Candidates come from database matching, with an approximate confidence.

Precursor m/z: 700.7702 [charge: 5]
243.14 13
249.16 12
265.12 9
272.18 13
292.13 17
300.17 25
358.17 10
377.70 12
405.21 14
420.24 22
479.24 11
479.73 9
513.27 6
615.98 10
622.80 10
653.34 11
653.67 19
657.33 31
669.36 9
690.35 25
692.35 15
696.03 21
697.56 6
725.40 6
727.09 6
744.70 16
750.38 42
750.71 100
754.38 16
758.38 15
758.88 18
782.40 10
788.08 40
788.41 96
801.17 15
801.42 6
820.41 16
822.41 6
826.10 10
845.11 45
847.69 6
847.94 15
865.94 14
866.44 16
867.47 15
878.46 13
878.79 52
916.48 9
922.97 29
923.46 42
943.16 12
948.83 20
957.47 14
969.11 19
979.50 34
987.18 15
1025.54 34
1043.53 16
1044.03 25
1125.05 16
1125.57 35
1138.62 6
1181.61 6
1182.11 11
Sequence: LWNKDPLTGILYQINSKSALTWHQARASC[+57.0215]K
Confidence: 0.99
Competing matches: -
Mods: carbamidomethylation on C29 | Elemental formula: C157H247N45O44S | Theoretical neutral mass: 3498.8194 Da | Matched intensity: 66% | Backbone bonds with an ion: 17 of 29 | From protein: Macrophage mannose receptor 1 (Mrc1, Q61830) | Residues: 219-248 | Stretches of unproven order: L1-W2, N3-D5, T8-G9, S18-L20, T21-W22, A25-K30
Fragment ions: 692.35: y(6)+; 820.41: y(7)+; 957.47: y(8)+; 479.24: y(8)++; 622.80: y(10)++; 758.38: y(13)++; 822.41: y(14)++; 865.94: y(15)++; 922.97: y(16)++; 979.50: y(17)++; 653.34: y(17)+++; 1043.53: y(18)++; 696.03: y(18)+++; 1125.05: y(19)++; 750.38: y(19)+++; 1181.61: y(20)++; 788.08: y(20)+++; 878.46: y(23)+++; 300.17: b(2)+; 657.33: b(5)+; 754.38: b(6)+; 377.70: b(6)++; 867.47: b(7)+; 1025.54: b(9)+; 513.27: b(9)++; 1138.62: b(10)+; 272.18: a(2)+; 358.17: internal NKD; 405.21: internal LYQ; 653.67: y(17)+++ isotope; 750.71: y(19)+++ isotope; 758.88: y(13)++ isotope; 788.41: y(20)+++ isotope; 866.44: y(15)++ isotope; 923.46: y(16)++ isotope; 1044.03: y(18)++ isotope; 1182.11: y(20)++ isotope

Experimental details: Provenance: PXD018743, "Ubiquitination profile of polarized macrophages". Material from Mus musculus was analysed. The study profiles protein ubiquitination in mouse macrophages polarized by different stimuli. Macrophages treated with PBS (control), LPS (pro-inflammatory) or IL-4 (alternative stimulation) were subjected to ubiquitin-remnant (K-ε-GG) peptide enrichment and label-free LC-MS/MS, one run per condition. Recorded for this sample: material: macrophages; treatment: interleukin-4; extract: K-ε-GG ubiquitin remnant peptide enrichment. The enzyme used for digestion was trypsin. MS/MS on Q Exactive, fragmentation by HCD.